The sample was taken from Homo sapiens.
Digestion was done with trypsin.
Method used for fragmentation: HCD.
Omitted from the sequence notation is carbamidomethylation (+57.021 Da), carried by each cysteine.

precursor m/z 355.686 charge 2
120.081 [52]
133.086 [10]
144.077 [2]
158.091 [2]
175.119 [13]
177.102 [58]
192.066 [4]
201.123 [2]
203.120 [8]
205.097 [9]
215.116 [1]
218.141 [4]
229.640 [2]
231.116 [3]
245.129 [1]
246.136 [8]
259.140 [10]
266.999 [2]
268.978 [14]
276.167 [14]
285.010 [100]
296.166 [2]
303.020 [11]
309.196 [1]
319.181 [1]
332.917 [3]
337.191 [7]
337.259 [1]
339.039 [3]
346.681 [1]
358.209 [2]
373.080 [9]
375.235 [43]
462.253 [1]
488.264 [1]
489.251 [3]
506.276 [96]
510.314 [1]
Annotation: 120.081 -> imm F; 158.091 -> y1-NH3; 175.119 -> y1; 177.102 -> a2; 201.123 -> int. VT; 203.120 -> int. MV-CO; 205.097 -> b2; 231.116 -> int. MV; 245.129 -> y4-NH3²⁺; 259.140 -> y2-NH3; 276.167 -> y2; 346.681 -> precursor-H2O²⁺; 358.209 -> y3-NH3; 375.235 -> y3; 488.264 -> y4-H2O; 489.251 -> y4-NH3; 506.276 -> y4
Assignment: GFMVTR, 95%
PTMs: none
Share of listed intensity explained: 63%
Bonds covered: 4 of 5
From protein: Serpin H1 (SERPINH1, P50454)
Taxon: Homo sapiens
Stretches of unproven order: G1-F2